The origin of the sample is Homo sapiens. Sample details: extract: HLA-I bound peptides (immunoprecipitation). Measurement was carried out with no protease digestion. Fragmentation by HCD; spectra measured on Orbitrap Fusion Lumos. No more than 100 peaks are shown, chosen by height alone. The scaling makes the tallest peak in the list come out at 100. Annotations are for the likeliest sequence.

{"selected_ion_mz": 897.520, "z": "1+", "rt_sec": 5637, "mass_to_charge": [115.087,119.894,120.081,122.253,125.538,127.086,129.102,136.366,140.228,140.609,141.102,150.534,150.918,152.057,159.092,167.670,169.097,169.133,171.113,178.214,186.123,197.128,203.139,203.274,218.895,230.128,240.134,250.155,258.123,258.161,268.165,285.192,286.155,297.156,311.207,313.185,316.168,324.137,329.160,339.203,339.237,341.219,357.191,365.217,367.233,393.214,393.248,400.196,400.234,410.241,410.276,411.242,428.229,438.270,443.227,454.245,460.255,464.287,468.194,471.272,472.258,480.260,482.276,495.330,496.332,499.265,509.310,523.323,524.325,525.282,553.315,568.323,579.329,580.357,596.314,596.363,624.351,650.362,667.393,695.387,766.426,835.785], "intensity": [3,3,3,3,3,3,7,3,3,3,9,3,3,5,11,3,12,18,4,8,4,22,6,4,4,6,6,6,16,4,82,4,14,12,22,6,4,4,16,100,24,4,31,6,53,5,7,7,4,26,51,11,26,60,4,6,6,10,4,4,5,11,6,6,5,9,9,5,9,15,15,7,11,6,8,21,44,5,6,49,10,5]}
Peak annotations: y2 (203.139); y4 (460.255); b2 (169.097); b3 (268.165); b4 (339.203); b5 (438.270); b6 (624.351); b7 (695.387); b8 (766.426); a2 (141.102); a4 (311.207); a5 (410.276); a7 (667.393); internal WAA (329.160); internal AVW (357.191); internal PVAV (367.233); internal AVWA (428.229); internal PVAVW (553.315); immonium W (159.092)
Match: APVAVWAAL
Certainty: 95%
Could also be: n/a
Modified residues: none; Molecular formula: C44H68N10O10; Cleavages seen: 7 of 8; Protein match: Tumor necrosis factor receptor superfamily member 1B (TNFRSF1B, P20333); Residues: 2-10; Protein's organism: Homo sapiens; Order not fixed by the main ion series: A1-P2